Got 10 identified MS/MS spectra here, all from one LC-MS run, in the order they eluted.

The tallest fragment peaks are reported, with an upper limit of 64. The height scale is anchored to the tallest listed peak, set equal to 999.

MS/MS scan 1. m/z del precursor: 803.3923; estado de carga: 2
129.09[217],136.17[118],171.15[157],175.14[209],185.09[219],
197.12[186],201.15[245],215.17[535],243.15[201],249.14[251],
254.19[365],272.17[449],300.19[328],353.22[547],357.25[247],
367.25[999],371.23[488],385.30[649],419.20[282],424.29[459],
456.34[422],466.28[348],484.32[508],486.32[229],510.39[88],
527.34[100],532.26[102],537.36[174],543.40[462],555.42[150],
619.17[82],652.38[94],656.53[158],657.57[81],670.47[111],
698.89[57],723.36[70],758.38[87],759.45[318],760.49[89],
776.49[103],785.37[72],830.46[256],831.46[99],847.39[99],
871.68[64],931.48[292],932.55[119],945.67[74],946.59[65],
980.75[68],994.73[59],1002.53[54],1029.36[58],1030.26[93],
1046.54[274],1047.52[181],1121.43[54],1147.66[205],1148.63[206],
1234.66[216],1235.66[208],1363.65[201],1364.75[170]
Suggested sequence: EIESTDTACIGPTLR [good]
Protein: Exocyst complex component 6B (EXOC6B, Q9Y2D4)
Protein's organism: Homo sapiens
Neutral mass: 1604.770 Da
Peak labels: y1 at 175.14; y4 at 486.32; y5 at 543.40; y6 at 656.53; y7 at 759.45; y8 at 830.46; y9 at 931.48; y9++ at 466.28; y10 at 1046.54; y11 at 1147.66; y12 at 1234.66; y13 at 1363.65; b2 at 243.15; b7 at 776.49; b8 at 847.39; b7-H2O at 758.38; a2 at 215.17; a5 at 532.26; y3-H2O or y7-H2O++ at 371.23; y6 isotope at 657.57; y7 isotope at 760.49; y8 isotope at 831.46; y9 isotope at 932.55; y10 isotope at 1047.52; y12 isotope at 1235.66; y13 isotope at 1364.75

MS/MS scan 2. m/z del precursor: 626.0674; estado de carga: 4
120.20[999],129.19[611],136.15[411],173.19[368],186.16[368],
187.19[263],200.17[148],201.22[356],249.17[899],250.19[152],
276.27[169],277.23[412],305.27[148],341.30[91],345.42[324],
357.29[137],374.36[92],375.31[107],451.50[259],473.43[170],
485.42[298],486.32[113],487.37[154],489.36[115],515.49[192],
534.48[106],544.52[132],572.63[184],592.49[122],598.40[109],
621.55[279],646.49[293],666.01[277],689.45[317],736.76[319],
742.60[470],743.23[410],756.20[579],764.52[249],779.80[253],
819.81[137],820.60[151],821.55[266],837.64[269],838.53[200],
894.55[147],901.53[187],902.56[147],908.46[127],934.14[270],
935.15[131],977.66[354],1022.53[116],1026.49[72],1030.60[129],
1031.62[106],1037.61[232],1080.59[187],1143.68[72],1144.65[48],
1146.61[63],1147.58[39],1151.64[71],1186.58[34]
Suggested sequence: FETEKNNGAGYFLEHLAFKGTK [firm]
Calculated mass: 2500.2387 Da
Explained intensity: 48%
Protein: Cytochrome b-c1 complex subunit 1, mitochondrial (UQCRC1, P31930)
Protein's organism: Homo sapiens
Neutral mass: 2500.240 Da
Peak labels: y3 at 305.27; y7 at 764.52; y8 at 901.53; y8++ at 451.50; y9 at 1030.60; y10 at 1143.68; y10++ at 572.63; y12+++ at 485.42; y13++ at 756.20; y15++ at 819.81; y17++ at 934.14; y18+++ at 666.01; y20+++ at 742.60; b2 at 277.23; b6++ at 375.31; b13++ at 736.76; y1-H2O at 129.19; a2 at 249.17; F immonium at 120.20; Y immonium at 136.15; y9 isotope at 1031.62; y10 isotope at 1144.65

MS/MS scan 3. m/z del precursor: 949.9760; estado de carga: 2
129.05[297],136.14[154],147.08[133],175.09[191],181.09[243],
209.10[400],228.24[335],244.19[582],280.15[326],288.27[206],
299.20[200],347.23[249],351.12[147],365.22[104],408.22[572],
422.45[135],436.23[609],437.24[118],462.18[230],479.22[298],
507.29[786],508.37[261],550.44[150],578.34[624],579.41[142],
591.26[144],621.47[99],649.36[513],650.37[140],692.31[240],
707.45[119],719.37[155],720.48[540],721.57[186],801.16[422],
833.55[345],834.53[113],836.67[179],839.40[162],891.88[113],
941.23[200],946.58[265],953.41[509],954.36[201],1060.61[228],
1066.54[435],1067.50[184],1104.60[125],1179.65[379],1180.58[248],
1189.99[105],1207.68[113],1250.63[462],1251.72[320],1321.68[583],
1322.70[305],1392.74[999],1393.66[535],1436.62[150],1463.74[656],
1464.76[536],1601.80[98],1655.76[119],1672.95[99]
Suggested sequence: VQAHAAAALINFTEDCPK [good]
Protein: Importin-5 (IPO5, O00410)
Protein's organism: Homo sapiens
Neutral mass: 1897.937 Da
Peak labels: y1 at 147.08; y2 at 244.19; y3 at 347.23; y4 at 462.18; y5 at 591.26; y6 at 692.31; y7 at 839.40; y8 at 953.41; y9 at 1066.54; y10 at 1179.65; y11 at 1250.63; y12 at 1321.68; y13 at 1392.74; y14 at 1463.74; y15++ at 801.16; y16++ at 836.67; b2 at 228.24; b3 at 299.20; b4 at 436.23; b5 at 507.29; b6 at 578.34; b7 at 649.36; b8 at 720.48; b9 at 833.55; b10 at 946.58; b11 at 1060.61; b12 at 1207.68; b14++ at 719.37; b16 at 1655.76; y1-H2O at 129.05; a5 at 479.22; a6 at 550.44; a7 at 621.47; prec-H2O++ at 941.23; b4 isotope at 437.24; b5 isotope at 508.37; b6 isotope at 579.41; b7 isotope at 650.37; b8 isotope at 721.57; b9 isotope at 834.53; y8 isotope at 954.36; y9 isotope at 1067.50; y10 isotope at 1180.58; y11 isotope at 1251.72; y12 isotope at 1322.70; y13 isotope at 1393.66; y14 isotope at 1464.76

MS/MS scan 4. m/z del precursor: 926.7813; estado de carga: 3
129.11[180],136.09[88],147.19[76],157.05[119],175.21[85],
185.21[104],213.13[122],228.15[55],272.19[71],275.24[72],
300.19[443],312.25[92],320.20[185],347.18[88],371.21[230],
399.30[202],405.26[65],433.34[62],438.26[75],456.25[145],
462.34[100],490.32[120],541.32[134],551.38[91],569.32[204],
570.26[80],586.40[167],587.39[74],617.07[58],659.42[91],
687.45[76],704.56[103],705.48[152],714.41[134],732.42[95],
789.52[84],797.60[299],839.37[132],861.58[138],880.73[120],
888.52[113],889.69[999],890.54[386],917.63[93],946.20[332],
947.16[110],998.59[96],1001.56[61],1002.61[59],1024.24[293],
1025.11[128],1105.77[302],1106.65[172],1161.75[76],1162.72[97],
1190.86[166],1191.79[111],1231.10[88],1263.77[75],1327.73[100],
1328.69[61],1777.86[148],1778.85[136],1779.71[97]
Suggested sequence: SPDVGLYGVIPECGETYHSDLAEAKK [good]
Protein: Ras GTPase-activating-like protein IQGAP1 (IQGAP1, P46940)
Protein's organism: Homo sapiens
Neutral mass: 2777.322 Da
Peak labels: y1 at 147.19; y2 at 275.24; y6 at 659.42; y8 at 861.58; y9 at 998.59; y10 at 1161.75; y16 at 1777.86; y16++ at 889.69; y17++ at 946.20; y19++ at 1024.24; y20++ at 1105.77; y22++ at 1190.86; b2 at 185.21; b3 at 300.19; b4 at 399.30; b5 at 456.25; b6 at 569.32; b7 at 732.42; b8 at 789.52; b9 at 888.52; b10 at 1001.56; y1-H2O at 129.11; y12-H2O++ at 687.45; b5-H2O at 438.26; b6-H2O at 551.38; b7-H2O at 714.41; a2 at 157.05; a3 at 272.19; a4 at 371.21; a6 at 541.32; Y immonium at 136.09; b6 isotope at 570.26; y16 isotope at 1778.85

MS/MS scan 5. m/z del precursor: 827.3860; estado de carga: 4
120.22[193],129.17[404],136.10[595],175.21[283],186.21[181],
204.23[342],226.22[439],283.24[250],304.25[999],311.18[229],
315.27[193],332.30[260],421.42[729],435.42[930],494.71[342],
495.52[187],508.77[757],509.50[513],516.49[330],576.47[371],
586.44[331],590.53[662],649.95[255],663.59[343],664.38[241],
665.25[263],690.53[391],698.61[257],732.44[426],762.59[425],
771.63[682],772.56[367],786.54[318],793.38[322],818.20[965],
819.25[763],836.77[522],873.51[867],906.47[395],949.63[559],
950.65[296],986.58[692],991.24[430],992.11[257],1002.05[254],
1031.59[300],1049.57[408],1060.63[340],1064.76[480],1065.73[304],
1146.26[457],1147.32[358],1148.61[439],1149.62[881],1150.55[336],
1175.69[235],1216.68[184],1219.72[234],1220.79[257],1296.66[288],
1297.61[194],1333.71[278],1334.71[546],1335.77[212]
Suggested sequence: FNRDQAHFYFSQMPQIFDKLQDMDER [firm]
Calculated mass: 3305.5023 Da
Explained intensity: 47%
Protein: Cdc42-interacting protein 4 (TRIP10, Q15642)
Protein's organism: Homo sapiens
Neutral mass: 3305.515 Da
Peak labels: y1 at 175.21; y2 at 304.25; y5 at 665.25; y6 at 793.38; y7 at 906.47; y9 at 1149.62; y10 at 1296.66; y13++ at 818.20; y16++ at 991.24; y17++ at 1064.76; y18++ at 1146.26; y19++ at 1219.72; b6 at 732.44; b7++ at 435.42; b8++ at 508.77; b9++ at 590.53; b12++ at 771.63; b13++ at 836.77; b15++ at 949.63; b24+++ at 1002.05; b11-H2O++ at 698.61; F immonium at 120.22; Y immonium at 136.10; y9 isotope at 1150.55; y10 isotope at 1297.61

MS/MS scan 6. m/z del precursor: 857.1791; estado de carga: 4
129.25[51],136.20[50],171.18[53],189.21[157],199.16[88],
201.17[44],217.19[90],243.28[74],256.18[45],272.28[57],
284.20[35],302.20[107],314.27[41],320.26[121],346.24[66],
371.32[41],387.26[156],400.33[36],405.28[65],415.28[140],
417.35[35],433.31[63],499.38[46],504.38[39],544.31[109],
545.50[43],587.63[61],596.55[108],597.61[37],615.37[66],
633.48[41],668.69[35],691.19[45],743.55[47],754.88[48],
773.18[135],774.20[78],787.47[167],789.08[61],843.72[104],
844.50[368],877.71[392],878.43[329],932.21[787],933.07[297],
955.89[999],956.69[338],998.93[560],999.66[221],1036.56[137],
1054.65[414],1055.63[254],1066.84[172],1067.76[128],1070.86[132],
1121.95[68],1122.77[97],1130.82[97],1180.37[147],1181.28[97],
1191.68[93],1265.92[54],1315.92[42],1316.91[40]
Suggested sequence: ESCLEAYTGIVQGLKGDQENVHPDVMLVQPR [good]
Protein: Importin subunit beta-1 (KPNB1, Q14974)
Protein's organism: Homo sapiens
Neutral mass: 3424.687 Da
Peak labels: y2 at 272.28; y3 at 400.33; y4 at 499.38; y6 at 743.55; y9 at 1054.65; y10 at 1191.68; y10++ at 596.55; y19++ at 1066.84; y20++ at 1130.82; y21++ at 1180.37; y21+++ at 787.47; y24++ at 1315.92; y24+++ at 877.71; y25+++ at 932.21; y26+++ at 955.89; y27+++ at 998.93; y29+++ at 1070.86; b2 at 217.19; b3 at 320.26; b4 at 433.31; b6 at 633.48; b2-H2O at 199.16; b3-H2O at 302.20; b4-H2O at 415.28; b5-H2O at 544.31; b6-H2O at 615.37; a2 at 189.21; a4 at 405.28; y28+++ or y9-H2O at 1036.56; Y immonium at 136.20; b5-H2O isotope at 545.50; y9 isotope at 1055.63

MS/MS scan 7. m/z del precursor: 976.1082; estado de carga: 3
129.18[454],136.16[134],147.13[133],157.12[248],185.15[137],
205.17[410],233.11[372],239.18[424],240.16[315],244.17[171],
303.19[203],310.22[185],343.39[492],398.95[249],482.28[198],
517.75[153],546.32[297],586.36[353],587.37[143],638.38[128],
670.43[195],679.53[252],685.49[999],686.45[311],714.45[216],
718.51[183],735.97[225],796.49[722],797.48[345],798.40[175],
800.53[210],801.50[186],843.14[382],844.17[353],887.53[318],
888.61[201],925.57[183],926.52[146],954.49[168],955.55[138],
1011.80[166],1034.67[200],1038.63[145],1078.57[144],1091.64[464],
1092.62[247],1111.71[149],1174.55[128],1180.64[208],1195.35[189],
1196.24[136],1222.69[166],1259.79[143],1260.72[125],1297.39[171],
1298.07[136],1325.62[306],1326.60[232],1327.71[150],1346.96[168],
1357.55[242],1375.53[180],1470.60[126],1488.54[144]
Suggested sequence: [+42.0106]-MESEEEQHMTTLLCMGFSDPATIRK [good]
Protein: Ubiquitin carboxyl-terminal hydrolase 24 (USP24, Q9UPU5)
Protein's organism: Homo sapiens
Neutral mass: 2925.303 Da
Peak labels: y1 at 147.13; y6 at 685.49; y6++ at 343.39; y7 at 800.53; y8 at 887.53; y9 at 1034.67; y10 at 1091.64; y11 at 1222.69; y12 at 1325.62; b11 at 1375.53; b12 at 1488.54; y1-H2O at 129.18; b11-H2O at 1357.55; b12-H2O at 1470.60; b12-H2O++ at 735.97; y2 or b2 at 303.19; y6 isotope at 686.45; y8 isotope at 888.61; y10 isotope at 1092.62; y12 isotope at 1326.60

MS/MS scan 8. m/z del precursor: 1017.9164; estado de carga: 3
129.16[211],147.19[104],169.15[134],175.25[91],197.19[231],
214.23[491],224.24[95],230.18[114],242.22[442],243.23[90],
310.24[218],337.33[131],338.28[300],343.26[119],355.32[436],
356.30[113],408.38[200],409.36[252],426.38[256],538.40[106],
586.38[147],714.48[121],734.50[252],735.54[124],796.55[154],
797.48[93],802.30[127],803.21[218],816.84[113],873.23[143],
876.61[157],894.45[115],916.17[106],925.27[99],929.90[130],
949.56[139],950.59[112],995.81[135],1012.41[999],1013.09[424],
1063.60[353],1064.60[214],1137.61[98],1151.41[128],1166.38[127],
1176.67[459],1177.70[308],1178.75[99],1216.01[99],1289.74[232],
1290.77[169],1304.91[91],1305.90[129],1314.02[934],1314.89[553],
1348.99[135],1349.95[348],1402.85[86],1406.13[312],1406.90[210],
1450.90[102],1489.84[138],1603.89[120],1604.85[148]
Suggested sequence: QLLAPVVKEIIDDKSLIINTNPVEVYK [firm]
Calculated mass: 3050.7267 Da
Explained intensity: 55%
Protein: Ras GTPase-activating-like protein IQGAP2 (IQGAP2, Q13576)
Protein's organism: Homo sapiens
Neutral mass: 3050.727 Da
Peak labels: y1 at 147.19; y2 at 310.24; y3 at 409.36; y4 at 538.40; y6 at 734.50; y8 at 949.56; y9 at 1063.60; y10 at 1176.67; y11 at 1289.74; y12 at 1402.85; y13 at 1489.84; y20++ at 1166.38; y21++ at 1216.01; y23++ at 1314.02; y25++ at 1406.13; b2 at 242.22; b3 at 355.32; b4 at 426.38; y1-H2O at 129.16; y23-H2O++ at 1304.91; b2-H2O at 224.24; b3-H2O at 337.33; b3-NH3 at 338.28; b4-H2O at 408.38; b16-H2O++ at 873.23; a2 at 214.23; b3 isotope at 356.30; y6 isotope at 735.54; y9 isotope at 1064.60; y10 isotope at 1177.70; y11 isotope at 1290.77

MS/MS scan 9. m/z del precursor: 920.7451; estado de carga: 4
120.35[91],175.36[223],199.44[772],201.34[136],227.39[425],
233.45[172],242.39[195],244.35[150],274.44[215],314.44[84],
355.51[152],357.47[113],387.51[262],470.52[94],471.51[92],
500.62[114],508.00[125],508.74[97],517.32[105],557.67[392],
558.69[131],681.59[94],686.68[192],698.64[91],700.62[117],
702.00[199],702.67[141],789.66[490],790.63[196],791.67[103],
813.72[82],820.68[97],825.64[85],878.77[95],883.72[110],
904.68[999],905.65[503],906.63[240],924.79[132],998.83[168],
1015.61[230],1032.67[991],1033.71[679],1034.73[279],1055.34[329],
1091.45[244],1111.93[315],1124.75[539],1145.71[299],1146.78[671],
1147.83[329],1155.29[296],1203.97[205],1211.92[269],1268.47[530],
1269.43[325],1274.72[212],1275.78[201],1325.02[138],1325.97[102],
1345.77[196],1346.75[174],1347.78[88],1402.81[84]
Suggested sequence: ILQDGGLQVVEKQNLSKEELIAELQDCEGLIVR [good]
Protein: D-3-phosphoglycerate dehydrogenase (PHGDH, O43175)
Protein's organism: Homo sapiens
Neutral mass: 3678.951 Da
Peak labels: y1 at 175.36; y2 at 274.44; y3 at 387.51; y4 at 500.62; y5 at 557.67; y6 at 686.68; y7 at 789.66; y8 at 904.68; y9 at 1032.67; y10 at 1145.71; y11 at 1274.72; y12 at 1345.77; b2 at 227.39; b3 at 355.51; b4 at 470.52; b8 at 825.64; b9 at 924.79; b19++ at 1055.34; b20++ at 1111.93; b22++ at 1203.97; b23++ at 1268.47; b24++ at 1325.02; b24+++ at 883.72; a2 at 199.44; y5 isotope at 558.69; y7 isotope at 790.63; y8 isotope at 905.65; y9 isotope at 1033.71; y11 isotope at 1275.78; y12 isotope at 1346.75

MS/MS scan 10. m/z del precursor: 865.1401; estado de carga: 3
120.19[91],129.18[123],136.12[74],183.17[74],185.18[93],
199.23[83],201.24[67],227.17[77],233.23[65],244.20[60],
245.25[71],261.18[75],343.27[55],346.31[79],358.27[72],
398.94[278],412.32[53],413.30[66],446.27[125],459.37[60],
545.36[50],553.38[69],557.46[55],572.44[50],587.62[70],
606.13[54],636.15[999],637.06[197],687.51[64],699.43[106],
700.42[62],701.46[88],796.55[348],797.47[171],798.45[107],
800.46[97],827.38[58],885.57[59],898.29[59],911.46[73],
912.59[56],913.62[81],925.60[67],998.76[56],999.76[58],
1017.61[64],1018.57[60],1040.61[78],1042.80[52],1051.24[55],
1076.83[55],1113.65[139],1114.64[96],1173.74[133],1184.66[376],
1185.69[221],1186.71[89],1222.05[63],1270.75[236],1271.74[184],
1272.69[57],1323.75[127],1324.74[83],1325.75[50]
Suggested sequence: VNMKDLPSLDPLPPYILAEAQLR [firm]
Calculated mass: 2592.3985 Da
Explained intensity: 36%
Protein: Cytoplasmic tRNA 2-thiolation protein 2 (CTU2, Q2VPK5)
Protein's organism: Homo sapiens
Neutral mass: 2592.398 Da
Peak labels: y4++ at 244.20; y6 at 687.51; y7 at 800.46; y8 at 913.62; y10 at 1173.74; y11 at 1270.75; y11++ at 636.15; b6 at 701.46; b8 at 885.57; b10 at 1113.65; b10++ at 557.46; b12 at 1323.75; Y immonium at 136.12; b10 isotope at 1114.64; y11 isotope at 1271.74; b12 isotope at 1324.74

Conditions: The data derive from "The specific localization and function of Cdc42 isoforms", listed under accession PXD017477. Sample species: Homo sapiens. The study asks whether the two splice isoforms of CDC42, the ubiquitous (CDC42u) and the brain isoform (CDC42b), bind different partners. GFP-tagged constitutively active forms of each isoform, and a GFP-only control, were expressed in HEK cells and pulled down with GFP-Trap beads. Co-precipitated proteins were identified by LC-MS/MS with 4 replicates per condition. Sample details: strain: HEK; material: cell lysate; extract: GFP-Trap immunoprecipitation, on-bead trypsin/LysC digest; time: 2 days after transfection. The protease used was trypsin. Spectra from Orbitrap Fusion, fragmentation method HCD. Fragment masses are of low resolution, good to about 0.5 m/z.